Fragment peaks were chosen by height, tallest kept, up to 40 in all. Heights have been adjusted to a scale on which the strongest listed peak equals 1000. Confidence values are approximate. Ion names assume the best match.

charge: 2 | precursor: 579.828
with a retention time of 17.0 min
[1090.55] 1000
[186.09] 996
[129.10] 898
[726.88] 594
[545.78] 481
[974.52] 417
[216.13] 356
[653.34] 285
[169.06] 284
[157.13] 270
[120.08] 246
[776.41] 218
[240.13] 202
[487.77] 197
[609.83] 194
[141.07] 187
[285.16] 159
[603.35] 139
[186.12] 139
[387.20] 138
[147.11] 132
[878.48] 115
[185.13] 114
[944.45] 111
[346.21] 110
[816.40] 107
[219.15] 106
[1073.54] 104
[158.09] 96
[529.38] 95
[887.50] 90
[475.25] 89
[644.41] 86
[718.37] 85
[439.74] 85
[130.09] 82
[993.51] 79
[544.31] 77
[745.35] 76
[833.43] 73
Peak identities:
147.11	y1
529.38	y4
644.41	y5
887.50	y7
974.52	y8
487.77	y8++
544.31	y9++
185.13	b2
129.10	y1-H2O
130.09	y1-NH3
157.13	a2
Best match: ALSNEDLRLK, 99%
PTMs: none
Intensity explained: 26%
Cleavages seen: 6 of 9
Taxon: Akkermansia muciniphila
Neutral mass: 1157.641 Da
Order not shown by the fragments: N4-E5, L7-L9
Likely co-fragmented peptide: ANVFSKPDFQKEAQK (3+), giving b2 186.09, b3 285.16, y3 346.21, y4 475.25, y5 603.35, y7 878.48, y9 1090.55

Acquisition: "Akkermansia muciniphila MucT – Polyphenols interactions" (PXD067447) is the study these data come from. Source organism: Akkermansia muciniphila ATCC BAA-835. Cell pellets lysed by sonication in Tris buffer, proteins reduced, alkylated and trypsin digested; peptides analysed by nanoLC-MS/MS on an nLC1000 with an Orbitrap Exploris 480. Sample conditions: strain: MucT (ATCC BAA-835); material: cells; medium: basal medium; treatment: vehicle control; time: 21 h. The protease here was trypsin. The spectra come from Orbitrap Exploris 480, and fragmentation was by HCD.